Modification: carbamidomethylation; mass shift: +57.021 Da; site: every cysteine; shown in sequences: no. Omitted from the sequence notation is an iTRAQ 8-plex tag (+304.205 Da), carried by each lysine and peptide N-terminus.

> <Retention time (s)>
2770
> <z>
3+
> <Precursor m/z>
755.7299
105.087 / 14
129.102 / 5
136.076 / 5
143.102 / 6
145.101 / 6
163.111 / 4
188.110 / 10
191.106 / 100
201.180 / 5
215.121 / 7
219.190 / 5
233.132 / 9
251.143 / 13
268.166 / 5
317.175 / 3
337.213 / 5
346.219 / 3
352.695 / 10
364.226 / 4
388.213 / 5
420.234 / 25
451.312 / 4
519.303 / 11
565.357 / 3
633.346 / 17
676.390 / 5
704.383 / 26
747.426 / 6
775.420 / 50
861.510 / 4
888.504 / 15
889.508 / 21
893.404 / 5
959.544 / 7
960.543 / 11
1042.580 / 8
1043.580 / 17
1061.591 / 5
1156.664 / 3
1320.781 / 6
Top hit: NEGCQVYGFLEVNK - weak, 60%; alternatively something else - weak, 40%
Peaks accounted for:
451.312	y1 +K
565.357	y2 +N
893.404	b5
136.076	imm Y

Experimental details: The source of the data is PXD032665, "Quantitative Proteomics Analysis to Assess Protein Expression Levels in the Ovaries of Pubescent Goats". Sample: Capra hircus. Experimental condition: strain: Anhui white goat; material: ovary; itraq mix: prepubertal and pubertal ovaries. Proteins were digested with trypsin. MS/MS acquired on Q Exactive HF.